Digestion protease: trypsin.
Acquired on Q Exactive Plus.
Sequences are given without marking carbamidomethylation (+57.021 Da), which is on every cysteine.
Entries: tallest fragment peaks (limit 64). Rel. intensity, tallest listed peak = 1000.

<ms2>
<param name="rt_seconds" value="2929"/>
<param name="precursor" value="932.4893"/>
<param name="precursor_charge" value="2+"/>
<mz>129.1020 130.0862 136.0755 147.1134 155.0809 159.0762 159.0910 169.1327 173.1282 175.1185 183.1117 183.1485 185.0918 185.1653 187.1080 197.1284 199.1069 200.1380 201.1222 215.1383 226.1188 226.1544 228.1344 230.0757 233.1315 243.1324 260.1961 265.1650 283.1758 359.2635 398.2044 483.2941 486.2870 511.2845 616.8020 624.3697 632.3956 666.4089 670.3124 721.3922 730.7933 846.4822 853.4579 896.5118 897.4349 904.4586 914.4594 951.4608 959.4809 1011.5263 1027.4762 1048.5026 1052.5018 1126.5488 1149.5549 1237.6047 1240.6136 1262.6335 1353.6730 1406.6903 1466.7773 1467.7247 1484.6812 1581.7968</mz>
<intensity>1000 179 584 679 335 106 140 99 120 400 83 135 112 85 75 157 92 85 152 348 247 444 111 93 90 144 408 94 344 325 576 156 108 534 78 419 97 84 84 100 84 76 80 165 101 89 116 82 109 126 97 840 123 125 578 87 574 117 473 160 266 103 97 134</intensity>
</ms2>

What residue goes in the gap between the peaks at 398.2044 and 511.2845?
A residue mass of 113.0841, that of leucine or isoleucine (L/I), matches the observed gap of 113.0801.

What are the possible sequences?
GPKDLLNDDYTSSVVLK (confident, 99%)

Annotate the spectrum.
y1 (147.1134) | y2 (260.1961) | y3 (359.2635) | y6 (632.3956) | y8 (896.5118) | y9 (1011.5263) | y10 (1126.5488) | y11 (1240.6136) | y12 (1353.6730) | y13 (1466.7773) | y14 (1581.7968) | b2 (155.0809) | b3 (283.1758) | b4 (398.2044) | b5 (511.2845) | b6 (624.3697) | b8 (853.4579) | b11²⁺ (616.8020) | y1-H2O (129.1020) | y1-NH3 (130.0862) | b3-H2O (265.1650) | b7-NH3 (721.3922) | b9-NH3 (951.4608) | a5 (483.2941) | int(SV) (187.1080) | int(LN-CO) (200.1380) | int(PK) (226.1544) | int(LN) (228.1344) | int(ND) (230.0757) | Imm-Y (136.0755)

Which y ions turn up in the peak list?
y1, y2, y3, y6, y8, y9, y10, y11, y12, y13 and y14.

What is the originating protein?
Uncharacterized protein (PHATRDRAFT_50236, B7GDE6), residues 11 to 27.

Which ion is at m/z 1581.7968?
The peak at m/z 1581.7968 comes from y14, that is, the last 14 residues (DLLNDDYTSSVVLK), charge 1+.

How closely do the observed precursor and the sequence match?
The deviation from the calculated m/z of 932.4886 is +0.8 ppm.